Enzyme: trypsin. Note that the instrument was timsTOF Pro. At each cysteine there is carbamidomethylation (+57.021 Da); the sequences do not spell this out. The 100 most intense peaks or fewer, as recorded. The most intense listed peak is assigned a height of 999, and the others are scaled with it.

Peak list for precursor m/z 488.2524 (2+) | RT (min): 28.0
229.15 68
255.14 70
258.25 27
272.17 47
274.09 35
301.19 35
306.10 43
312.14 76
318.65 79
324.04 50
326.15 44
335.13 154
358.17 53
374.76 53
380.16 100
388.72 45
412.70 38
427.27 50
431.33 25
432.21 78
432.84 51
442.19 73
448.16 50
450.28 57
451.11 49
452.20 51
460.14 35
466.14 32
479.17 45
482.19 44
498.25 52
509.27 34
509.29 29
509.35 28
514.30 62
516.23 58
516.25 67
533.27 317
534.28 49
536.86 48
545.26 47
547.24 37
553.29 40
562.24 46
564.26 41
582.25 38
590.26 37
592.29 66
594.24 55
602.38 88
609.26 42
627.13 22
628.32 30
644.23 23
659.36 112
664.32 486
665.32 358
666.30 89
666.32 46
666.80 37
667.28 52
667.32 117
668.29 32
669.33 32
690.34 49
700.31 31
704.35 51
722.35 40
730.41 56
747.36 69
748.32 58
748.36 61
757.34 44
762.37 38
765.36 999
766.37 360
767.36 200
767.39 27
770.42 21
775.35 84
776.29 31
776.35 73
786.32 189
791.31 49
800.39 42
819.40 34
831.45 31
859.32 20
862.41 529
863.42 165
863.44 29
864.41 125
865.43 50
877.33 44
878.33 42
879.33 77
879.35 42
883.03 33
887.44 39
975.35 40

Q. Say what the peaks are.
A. y2 272.17; TMF internal 380.16; y4-NH3 516.25; y4 533.27; y4 isotope 534.28; y5 664.32; y5 isotope 665.32; y5 2nd isotope 666.32; b6 704.35; y6-H2O 747.36; y6-H2O isotope 748.36; y6 765.36; y6 isotope 766.37; y6 2nd isotope 767.36; y7 862.41; y7 isotope 863.42

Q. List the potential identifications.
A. IPTMFNPR (prob. 0.98)

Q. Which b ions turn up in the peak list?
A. b6.

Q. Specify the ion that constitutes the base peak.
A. m/z 765.36 is due to y6, that is, the last 6 residues (TMFNPR), charge 1+.

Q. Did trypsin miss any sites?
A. There are none.